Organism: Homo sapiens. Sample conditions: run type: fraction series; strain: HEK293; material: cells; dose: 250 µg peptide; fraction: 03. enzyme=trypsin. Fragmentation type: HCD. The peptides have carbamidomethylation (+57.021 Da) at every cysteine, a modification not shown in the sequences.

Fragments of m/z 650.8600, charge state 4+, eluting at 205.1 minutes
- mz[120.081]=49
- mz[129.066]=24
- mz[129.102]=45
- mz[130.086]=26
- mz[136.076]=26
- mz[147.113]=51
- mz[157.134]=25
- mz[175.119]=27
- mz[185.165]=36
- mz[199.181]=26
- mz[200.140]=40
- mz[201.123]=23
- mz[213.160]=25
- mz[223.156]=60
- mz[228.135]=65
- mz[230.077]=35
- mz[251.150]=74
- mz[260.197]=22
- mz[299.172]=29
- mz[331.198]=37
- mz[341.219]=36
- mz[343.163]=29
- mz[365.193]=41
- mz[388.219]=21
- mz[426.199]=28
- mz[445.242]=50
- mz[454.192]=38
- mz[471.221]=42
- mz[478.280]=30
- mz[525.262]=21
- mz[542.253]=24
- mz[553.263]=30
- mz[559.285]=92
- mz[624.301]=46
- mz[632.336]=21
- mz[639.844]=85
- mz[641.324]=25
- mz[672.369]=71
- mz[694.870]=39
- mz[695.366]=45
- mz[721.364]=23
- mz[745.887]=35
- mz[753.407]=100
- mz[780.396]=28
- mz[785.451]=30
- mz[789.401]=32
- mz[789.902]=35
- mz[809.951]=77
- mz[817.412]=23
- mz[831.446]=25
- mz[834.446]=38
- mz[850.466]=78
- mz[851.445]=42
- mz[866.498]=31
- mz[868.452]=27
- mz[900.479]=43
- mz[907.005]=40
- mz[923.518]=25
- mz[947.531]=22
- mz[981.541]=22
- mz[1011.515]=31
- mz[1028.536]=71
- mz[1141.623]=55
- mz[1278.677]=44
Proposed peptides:
1) GADNLVAINLIVQHIQDILNGGPSK via the M+1 peak, probability 0.90
Modifications: none
Elemental formula: C114H191N33O36
Calculated mass: 2598.4129 Da
Intensity explained: 73%
Backbone bonds with an ion: 18 of 24
Protein match: Uridine-cytidine kinase 2 (UCK2, Q9BZX2)
Order taken from the database: G1-A2, D3-L5, V6-A7, V12-Q13, P23-S24
Annotation:
  129.066 b2
  129.102 y1-H2O
  130.086 y1-NH3
  147.113 y1
  185.165 internal LV-CO
  200.140 internal NL-CO
  213.160 internal LV
  223.156 internal HI-CO
  228.135 internal NL
  230.077 internal DN
  251.150 internal HI
  299.172 internal AIN
  331.198 y3
  341.219 internal INL
  343.163 internal DNL
  365.193 internal VQH
  388.219 y4
  445.242 y5
  454.192 b5-NH3
  471.221 b5
  478.280 internal IVQH
  542.253 y6-NH3
  553.263 b6-NH3
  559.285 y6
  624.301 b7-NH3
  639.844 y12++
  641.324 b7
  672.369 y7
  694.870 y13-H2O++
  695.366 y13-NH3++
  753.407 y14++
  785.451 y8
  809.951 y15++
  866.498 y16++
  868.452 b9
  900.479 y9
  923.518 y17++
  981.541 b10
  1011.515 y10-NH3
  1028.536 y10
  1141.623 y11
  1278.677 y12